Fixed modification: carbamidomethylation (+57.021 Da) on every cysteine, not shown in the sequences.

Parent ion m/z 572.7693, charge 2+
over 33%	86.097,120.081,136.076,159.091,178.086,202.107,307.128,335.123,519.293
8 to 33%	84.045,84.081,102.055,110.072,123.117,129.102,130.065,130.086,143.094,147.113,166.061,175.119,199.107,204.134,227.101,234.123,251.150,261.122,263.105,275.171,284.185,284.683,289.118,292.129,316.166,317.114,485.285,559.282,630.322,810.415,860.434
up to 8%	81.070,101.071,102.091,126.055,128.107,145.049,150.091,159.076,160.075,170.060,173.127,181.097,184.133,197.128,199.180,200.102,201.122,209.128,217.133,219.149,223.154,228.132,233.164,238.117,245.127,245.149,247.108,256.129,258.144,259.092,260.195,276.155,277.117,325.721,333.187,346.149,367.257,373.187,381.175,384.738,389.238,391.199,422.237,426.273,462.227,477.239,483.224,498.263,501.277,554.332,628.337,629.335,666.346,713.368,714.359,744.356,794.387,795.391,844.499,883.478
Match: no reliable match

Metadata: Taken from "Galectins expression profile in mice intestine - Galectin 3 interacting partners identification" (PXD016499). The sample originates from Mus musculus. Protease for the digest: trypsin. Fragmentation was carried out by HCD.